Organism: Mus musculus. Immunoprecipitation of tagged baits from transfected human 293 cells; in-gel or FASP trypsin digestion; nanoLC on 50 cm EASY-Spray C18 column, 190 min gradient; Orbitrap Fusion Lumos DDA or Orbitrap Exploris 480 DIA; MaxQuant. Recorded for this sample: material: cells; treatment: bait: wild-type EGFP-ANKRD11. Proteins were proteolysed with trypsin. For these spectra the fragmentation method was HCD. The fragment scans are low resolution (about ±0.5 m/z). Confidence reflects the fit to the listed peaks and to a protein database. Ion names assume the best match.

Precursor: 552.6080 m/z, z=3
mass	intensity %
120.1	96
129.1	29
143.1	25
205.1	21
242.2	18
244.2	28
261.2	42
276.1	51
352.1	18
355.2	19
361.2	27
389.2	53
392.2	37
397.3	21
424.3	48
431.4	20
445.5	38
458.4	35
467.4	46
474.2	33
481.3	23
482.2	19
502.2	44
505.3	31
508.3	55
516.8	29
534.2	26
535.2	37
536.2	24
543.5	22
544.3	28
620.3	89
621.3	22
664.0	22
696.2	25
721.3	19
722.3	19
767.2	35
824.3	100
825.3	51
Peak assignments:
- 120.1: imm F
- 129.1: y1-H2O
- 205.1: b2
- 244.2: y2-NH3 or y4-H2O^2
- 261.2: y2
- 276.1: b3
- 361.2: a4
- 389.2: b4
- 392.2: y3
- 445.5: b9^2
- 502.2: b5
- 505.3: y4
- 534.2: y9^2
- 620.3: y5
- 621.3: y5 13C
- 767.2: y6
- 824.3: y7
- 825.3: y7 13C
Putative peptide: FGALLSDQGFDLMNK
Match confidence: secure, 99%
Other contenders: none in contention
Calculated mass: 1654.8025 Da
Protein match: Cyclin-dependent kinase 11B (Cdk11b, P24788)
Location: 677-691
Measured neutral mass: 1654.802 Da